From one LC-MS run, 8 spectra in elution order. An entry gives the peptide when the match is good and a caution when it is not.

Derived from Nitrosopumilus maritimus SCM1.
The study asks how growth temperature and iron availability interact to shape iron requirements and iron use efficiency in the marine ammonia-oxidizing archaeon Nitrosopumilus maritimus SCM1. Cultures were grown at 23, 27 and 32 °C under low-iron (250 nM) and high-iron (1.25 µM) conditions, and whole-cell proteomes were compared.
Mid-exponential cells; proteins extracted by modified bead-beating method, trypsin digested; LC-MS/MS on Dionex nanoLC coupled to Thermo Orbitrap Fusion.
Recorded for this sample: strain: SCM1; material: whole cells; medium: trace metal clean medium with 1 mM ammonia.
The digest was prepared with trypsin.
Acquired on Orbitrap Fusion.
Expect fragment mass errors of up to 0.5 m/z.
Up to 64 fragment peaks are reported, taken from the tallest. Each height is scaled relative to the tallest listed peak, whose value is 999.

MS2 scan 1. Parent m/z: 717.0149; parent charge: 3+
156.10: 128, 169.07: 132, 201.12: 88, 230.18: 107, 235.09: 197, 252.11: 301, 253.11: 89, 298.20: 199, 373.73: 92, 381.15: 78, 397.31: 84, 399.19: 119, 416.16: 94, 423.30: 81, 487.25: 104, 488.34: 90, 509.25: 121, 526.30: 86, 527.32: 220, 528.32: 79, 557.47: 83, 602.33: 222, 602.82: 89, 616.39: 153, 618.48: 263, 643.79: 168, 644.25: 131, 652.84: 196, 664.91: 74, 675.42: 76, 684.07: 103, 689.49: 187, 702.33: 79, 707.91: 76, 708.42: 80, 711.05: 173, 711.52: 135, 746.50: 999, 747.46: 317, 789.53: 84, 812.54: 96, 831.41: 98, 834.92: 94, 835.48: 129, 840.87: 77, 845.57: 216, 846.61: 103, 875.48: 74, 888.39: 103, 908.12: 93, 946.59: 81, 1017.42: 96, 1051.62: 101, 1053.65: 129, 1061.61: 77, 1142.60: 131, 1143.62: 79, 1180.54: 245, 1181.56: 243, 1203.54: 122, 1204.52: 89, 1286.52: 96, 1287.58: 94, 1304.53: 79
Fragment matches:
618.48 → y5
689.49 → y6 +A
746.50 → y7 +G
373.73 → y7++
845.57 → y8 +V
423.30 → y8++
946.59 → y9 +T
1061.61 → y10 +D
684.07 → y19+++
888.39 → b8
1017.42 → b9 +E
509.25 → b9++
1203.54 → b11 +AD
602.33 → b11++
1304.53 → b12 +T
652.84 → b12++
702.33 → b13++ +V
1286.52 → b12-H2O
643.79 → b12-H2O++
711.05 → precursor-H2O+++
747.46 → y7 isotope
846.61 → y8 isotope
1204.52 → b11 isotope
1287.58 → b12-H2O isotope
Match: VGDEKDEDEADTVGATTLRK, confident
Molecular formula: C87H145N25O38
Backbone bonds with an ion: 9 of 19
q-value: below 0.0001
Source protein: DNA topoisomerase 1 (Nmar_1322, A9A2H9)
Position in protein: 269-288
Observed mass: 2148.023 Da
Order not fixed by the main ion series: G2-D8, T16-K20

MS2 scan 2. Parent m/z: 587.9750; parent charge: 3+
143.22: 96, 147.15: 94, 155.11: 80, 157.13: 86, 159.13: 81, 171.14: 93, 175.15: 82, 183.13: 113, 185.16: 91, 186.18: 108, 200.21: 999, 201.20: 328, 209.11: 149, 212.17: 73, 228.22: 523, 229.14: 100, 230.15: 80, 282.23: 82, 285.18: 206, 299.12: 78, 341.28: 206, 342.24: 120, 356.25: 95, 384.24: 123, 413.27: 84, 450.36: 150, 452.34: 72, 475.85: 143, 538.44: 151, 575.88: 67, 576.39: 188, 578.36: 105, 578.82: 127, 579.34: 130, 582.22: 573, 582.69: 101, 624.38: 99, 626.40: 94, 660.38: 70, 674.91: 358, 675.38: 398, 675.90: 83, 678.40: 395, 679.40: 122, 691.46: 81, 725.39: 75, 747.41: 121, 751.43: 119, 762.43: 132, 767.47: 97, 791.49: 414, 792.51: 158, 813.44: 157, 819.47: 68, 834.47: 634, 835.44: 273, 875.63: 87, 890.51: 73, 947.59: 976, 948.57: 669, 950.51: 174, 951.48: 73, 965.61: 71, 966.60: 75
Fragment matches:
175.15 → y1 +R
538.44 → y4 +HLI
813.44 → y6 +C[Carbamidomethyl]D
950.51 → y7 +H
575.88 → y9++ +TV
626.40 → y10++ +T
674.91 → y11++ +P
157.13 → y1-H2O
212.17 → b2-H2O
384.24 → y3-NH3 or y9+++
582.22 → precursor-H2O+++
951.48 → y7 isotope
Match: QTALPTTVHC[Carbamidomethyl]DHLIR, fairly confident
Molecular formula: C75H124N24O23S
Backbone bonds with an ion: 7 of 14
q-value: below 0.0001
Source protein: Aconitate hydratase (Nmar_1482, A9A4S4)
Position in protein: 86-100
Observed mass: 1760.903 Da
Order not fixed by the main ion series: Q1-L4, T7-V8, C10-D11, H12-I14

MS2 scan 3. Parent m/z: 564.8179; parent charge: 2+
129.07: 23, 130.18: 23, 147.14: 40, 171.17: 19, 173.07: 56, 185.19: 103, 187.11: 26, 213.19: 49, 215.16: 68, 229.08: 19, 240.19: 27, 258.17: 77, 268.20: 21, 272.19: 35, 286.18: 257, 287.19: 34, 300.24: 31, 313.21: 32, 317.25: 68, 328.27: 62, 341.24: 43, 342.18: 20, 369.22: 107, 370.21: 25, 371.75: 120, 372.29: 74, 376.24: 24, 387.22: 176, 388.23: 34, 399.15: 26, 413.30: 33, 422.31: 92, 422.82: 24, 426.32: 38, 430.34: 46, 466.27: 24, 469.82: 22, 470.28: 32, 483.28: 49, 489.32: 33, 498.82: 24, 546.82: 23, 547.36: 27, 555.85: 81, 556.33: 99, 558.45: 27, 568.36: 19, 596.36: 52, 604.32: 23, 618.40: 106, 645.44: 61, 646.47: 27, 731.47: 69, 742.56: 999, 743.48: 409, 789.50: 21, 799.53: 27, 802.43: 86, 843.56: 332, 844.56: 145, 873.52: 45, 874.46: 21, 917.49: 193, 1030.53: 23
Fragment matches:
147.14 → y1 +K
317.25 → y3 +GI
430.34 → y4 +I
558.45 → y5 +Q
645.44 → y6 +S
742.56 → y7 +P
371.75 → y7++
843.56 → y8 +T
422.31 → y8++
173.07 → b2 +DG
286.18 → b3 +L
387.22 → b4 +T
129.07 → y1-H2O
130.18 → y1-NH3
300.24 → y3-NH3
268.20 → b3-H2O
369.22 → b4-H2O
466.27 → b5-H2O
258.17 → a3
555.85 → precursor-H2O++
388.23 → b4 isotope
646.47 → y6 isotope
743.48 → y7 isotope
844.56 → y8 isotope
Match: DGLTPSQIGIK, confident
Molecular formula: C49H85N13O17
Backbone bonds with an ion: 8 of 10
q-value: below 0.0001
Source protein: Small ribosomal subunit protein uS15 (rps15, A9A4V0)
Position in protein: 43-53
Observed mass: 1127.621 Da
Order not fixed by the main ion series: D1-G2, G9-I10

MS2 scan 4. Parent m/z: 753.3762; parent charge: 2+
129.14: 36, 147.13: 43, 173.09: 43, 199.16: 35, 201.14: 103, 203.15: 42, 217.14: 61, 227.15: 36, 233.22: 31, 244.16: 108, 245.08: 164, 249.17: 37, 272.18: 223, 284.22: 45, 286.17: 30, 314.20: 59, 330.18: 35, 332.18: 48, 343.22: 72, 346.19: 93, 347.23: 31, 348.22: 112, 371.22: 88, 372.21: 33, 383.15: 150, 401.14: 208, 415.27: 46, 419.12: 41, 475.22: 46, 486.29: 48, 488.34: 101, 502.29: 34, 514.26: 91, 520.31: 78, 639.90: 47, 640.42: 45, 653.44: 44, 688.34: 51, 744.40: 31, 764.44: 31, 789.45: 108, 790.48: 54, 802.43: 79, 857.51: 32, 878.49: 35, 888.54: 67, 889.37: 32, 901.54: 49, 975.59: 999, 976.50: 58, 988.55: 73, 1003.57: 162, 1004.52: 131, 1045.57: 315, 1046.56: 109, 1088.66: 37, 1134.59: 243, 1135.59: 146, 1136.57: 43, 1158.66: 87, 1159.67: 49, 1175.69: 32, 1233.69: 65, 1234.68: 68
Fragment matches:
147.13 → y1 +K
284.22 → y2 +H
415.27 → y3 +M
514.26 → y4 +V
802.43 → y7 +SNS
901.54 → y8 +V
988.55 → y9 +S
1045.57 → y10 +G
1158.66 → y11 +L
653.44 → y12++ +F
201.14 → b2 +EA
348.22 → b3 +F
129.14 → y1-H2O
330.18 → b3-H2O
888.54 → b9-NH3
975.59 → b10-NH3
173.09 → a2
744.40 → precursor-H2O++
889.37 → b9-NH3 isotope
976.50 → b10-NH3 isotope
1046.56 → y10 isotope
1159.67 → y11 isotope
Match: EAFLGSVSNSVMHK, confident
Molecular formula: C65H104N18O21S
Backbone bonds with an ion: 10 of 13
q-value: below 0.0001
Source protein: UspA domain protein (Nmar_1659, A9A1P0)
Position in protein: 118-131
Observed mass: 1504.738 Da
Order not fixed by the main ion series: E1-A2, S8-S10

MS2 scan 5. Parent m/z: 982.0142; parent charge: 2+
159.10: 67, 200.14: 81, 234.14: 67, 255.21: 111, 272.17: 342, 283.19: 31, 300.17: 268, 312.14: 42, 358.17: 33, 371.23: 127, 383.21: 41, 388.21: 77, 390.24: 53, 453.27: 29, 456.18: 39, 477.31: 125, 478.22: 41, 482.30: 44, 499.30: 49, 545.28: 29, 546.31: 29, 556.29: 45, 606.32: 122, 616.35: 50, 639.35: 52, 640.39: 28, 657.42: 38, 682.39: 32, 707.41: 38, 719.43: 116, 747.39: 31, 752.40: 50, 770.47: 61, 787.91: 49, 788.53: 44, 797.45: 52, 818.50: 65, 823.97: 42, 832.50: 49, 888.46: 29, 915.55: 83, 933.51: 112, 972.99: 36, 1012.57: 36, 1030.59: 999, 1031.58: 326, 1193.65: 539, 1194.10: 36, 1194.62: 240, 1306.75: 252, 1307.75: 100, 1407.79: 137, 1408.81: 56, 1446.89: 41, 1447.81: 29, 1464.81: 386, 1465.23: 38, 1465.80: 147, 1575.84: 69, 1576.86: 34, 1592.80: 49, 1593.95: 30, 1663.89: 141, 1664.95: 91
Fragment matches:
234.14 → y2 +SK
390.24 → y4 +GV
477.31 → y5 +S
606.32 → y6 +E
719.43 → y7 +I
818.50 → y8 +V
1030.59 → y10 +PD
1193.65 → y11 +Y
1306.75 → y12 +L
1407.79 → y13 +T
1464.81 → y14 +G
1592.80 → y15 +Q
1663.89 → y16 +A
832.50 → y16++
300.17 → b2 +WL
371.23 → b3 +A
499.30 → b4 +Q
556.29 → b5 +G
657.42 → b6 +T
770.47 → b7 +L
1446.89 → y14-H2O
1575.84 → y15-NH3
283.19 → b2-NH3
482.30 → b4-NH3
639.35 → b6-H2O
752.40 → b7-H2O
272.17 → a2
915.55 → b8-H2O or y9-H2O
933.51 → b8 or y9
478.22 → y5 isotope
1031.58 → y10 isotope
1307.75 → y12 isotope
1408.81 → y13 isotope
1576.86 → y15-NH3 isotope
1593.95 → y15 isotope
1664.95 → y16 isotope
Match: WLAQGTLYPDVIESGVSK, confident
Molecular formula: C90H139N21O28
Backbone bonds with an ion: 13 of 17
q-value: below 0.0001
Source protein: GMP synthase [glutamine-hydrolyzing] (guaA, A9A5Z1)
Position in protein: 314-331
Observed mass: 1962.014 Da
Order not fixed by the main ion series: W1-L2, P9-D10, G15-V16, S17-K18

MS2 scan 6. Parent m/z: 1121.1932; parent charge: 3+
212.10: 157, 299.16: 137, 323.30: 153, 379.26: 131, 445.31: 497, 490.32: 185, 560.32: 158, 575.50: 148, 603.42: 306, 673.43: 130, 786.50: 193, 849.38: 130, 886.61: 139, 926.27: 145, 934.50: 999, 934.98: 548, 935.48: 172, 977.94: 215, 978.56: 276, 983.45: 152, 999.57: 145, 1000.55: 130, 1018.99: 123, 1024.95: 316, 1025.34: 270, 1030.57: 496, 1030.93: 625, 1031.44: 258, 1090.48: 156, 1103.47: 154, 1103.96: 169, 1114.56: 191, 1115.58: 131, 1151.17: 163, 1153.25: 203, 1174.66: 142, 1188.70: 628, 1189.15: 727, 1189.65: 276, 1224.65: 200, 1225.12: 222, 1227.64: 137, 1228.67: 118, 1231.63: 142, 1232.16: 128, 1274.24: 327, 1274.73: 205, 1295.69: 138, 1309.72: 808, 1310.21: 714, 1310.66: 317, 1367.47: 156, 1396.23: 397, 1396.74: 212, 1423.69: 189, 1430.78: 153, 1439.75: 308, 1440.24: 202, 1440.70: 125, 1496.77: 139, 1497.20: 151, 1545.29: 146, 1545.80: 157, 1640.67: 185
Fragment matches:
379.26 → y3 +FGR
999.57 → y8
1114.56 → y9 +D
1227.64 → y10 +L
977.94 → y16++
1367.47 → y23++
1030.57 → y27+++ or b11-H2O
1115.58 → y9 isotope
1228.67 → y10 isotope
Match: SADPNSGGSQFFIVHQNSNFLDEQYTVFGR, tentative
Observed mass: 3360.558 Da

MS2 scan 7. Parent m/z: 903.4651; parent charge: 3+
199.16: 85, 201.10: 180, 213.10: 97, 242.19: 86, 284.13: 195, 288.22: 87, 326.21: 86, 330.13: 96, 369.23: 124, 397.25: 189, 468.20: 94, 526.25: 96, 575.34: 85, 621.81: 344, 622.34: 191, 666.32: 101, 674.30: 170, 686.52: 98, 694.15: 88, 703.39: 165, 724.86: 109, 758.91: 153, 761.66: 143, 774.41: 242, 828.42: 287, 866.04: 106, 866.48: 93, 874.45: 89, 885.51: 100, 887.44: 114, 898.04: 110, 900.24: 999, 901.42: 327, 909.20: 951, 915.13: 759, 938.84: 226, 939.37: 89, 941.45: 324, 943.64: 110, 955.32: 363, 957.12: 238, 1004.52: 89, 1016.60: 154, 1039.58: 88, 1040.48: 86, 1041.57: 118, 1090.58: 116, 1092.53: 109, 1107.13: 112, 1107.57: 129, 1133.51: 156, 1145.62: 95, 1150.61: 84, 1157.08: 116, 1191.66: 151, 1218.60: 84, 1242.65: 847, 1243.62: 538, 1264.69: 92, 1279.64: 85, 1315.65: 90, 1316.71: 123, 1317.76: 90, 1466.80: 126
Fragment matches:
575.34 → y5
288.22 → y5++
703.39 → y6 +Q
774.41 → y7 +A
887.44 → y8 +L
1016.60 → y9 +E
1145.62 → y10 +E
1242.65 → y11 +P
621.81 → y11++
1107.13 → y20++
1157.08 → y21++ +V
284.13 → b3 +APD
397.25 → b4 +L
666.32 → b7 +VGI
874.45 → b9 +AH
1150.61 → b11 +YL
1264.69 → b12 +N
1466.80 → b14 +TT
909.20 → y16-H2O++
724.86 → b14-H2O++
369.23 → a4 or b8++
1243.62 → y11 isotope
Match: APDLVGIAHYLNTTPEELAQEIEGK, confident
Molecular formula: C120H190N30O41
Backbone bonds with an ion: 14 of 24
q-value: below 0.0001
Source protein: Redoxin domain protein (Nmar_0817, A9A5K2)
Position in protein: 56-80
Observed mass: 2707.373 Da
Order not fixed by the main ion series: A1-D3, G6-I7, A8-H9, Y10-L11, E21-K25

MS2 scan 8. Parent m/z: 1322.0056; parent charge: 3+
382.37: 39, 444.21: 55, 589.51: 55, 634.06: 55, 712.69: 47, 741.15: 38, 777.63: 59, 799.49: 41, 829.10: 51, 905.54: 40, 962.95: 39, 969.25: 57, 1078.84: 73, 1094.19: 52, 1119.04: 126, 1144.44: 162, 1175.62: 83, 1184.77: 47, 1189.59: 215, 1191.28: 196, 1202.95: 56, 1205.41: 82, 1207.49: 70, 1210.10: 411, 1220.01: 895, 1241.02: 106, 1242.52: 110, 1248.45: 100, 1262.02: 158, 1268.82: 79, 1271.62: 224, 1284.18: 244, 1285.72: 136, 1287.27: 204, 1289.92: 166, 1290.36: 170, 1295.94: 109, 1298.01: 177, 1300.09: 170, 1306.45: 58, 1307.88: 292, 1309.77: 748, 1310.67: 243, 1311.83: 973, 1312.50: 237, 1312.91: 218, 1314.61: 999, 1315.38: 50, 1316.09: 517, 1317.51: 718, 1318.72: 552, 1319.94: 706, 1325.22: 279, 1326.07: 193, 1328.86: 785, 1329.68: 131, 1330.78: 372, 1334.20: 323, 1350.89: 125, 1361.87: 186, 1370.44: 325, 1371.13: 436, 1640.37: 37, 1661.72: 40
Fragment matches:
905.54 → y7
1661.72 → y14
962.95 → y25+++
1306.45 → b13
1184.77 → y10-H2O
1316.09 → precursor-H2O+++
Match: LDGSSIIGFTSIDDSDLLLKPDPNTFAIIPWMTENK, tentative
Observed mass: 3962.995 Da